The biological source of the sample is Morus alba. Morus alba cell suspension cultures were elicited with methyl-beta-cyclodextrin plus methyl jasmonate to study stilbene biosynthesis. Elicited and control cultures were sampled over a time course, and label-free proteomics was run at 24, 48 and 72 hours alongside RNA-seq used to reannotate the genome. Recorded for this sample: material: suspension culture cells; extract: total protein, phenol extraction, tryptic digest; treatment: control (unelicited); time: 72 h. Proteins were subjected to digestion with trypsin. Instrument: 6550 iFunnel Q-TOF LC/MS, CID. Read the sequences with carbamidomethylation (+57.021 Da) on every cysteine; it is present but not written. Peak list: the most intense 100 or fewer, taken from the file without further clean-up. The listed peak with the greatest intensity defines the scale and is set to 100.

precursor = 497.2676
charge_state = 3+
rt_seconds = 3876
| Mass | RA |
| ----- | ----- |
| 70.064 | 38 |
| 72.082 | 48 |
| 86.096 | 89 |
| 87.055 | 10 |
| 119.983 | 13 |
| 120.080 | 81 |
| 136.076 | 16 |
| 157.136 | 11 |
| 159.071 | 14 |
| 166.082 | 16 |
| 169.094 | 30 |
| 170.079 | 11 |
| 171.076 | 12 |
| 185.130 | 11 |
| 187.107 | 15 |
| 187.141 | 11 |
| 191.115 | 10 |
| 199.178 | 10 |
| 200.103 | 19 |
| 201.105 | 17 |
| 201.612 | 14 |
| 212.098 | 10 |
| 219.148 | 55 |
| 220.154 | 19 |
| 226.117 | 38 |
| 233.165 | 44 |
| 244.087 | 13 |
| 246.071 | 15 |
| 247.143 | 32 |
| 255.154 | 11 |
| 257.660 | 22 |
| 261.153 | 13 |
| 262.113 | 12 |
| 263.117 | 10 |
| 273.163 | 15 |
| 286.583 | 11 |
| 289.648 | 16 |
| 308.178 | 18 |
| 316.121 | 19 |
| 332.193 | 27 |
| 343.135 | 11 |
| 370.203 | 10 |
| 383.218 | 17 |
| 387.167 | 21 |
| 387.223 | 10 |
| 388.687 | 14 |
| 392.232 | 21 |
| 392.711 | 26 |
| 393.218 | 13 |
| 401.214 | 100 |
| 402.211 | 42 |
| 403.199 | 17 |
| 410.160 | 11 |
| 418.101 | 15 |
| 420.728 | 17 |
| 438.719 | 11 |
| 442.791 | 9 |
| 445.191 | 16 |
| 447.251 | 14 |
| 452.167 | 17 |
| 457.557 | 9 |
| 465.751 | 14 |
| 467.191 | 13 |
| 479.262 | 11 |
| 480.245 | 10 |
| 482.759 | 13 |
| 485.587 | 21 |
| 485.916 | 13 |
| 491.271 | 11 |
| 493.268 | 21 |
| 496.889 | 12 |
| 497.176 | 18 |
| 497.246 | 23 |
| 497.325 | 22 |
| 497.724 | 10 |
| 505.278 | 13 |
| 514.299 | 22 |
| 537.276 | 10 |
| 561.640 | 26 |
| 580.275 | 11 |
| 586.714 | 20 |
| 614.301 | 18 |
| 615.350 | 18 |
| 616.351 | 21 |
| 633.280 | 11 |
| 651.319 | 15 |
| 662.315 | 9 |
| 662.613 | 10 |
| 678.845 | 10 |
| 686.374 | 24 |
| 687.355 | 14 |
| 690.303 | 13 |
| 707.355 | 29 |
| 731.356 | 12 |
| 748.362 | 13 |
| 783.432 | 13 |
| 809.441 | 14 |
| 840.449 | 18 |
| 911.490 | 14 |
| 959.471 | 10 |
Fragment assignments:
* 70.06 = Imm-P
* 72.08 = Imm-V
* 86.10 = Imm-L/I
* 87.06 = Imm-N
* 120.08 = Imm-F
* 200.10 = internal AAG
* 219.15 = a2
* 220.15 = a2 isotope
* 226.12 = internal AGP
* 247.14 = b2
* 308.18 = y5++
* 383.22 = y7-H2O++
* 401.21 = y3
* 420.73 = y8++
* 447.25 = y9-H2O++
* 482.76 = y10-H2O++
* 514.30 = y4
* 615.35 = y5
* 686.37 = y6
* 687.36 = y13-NH3++
* 707.36 = b7
* 783.43 = y7
* 840.45 = y8
* 911.49 = y9
* 959.47 = b10-NH3
Leading candidate: VFNFAAGPATLPER [99%]
PTMs: none
Chemical formula: C69H104N18O19
Mass error: +5.7 ppm
Matched intensity: 40%
Cleavages seen: 8 of 13
From protein: Phosphoserine aminotransferase (L484_026578, W9SMR2)
Location: 65-78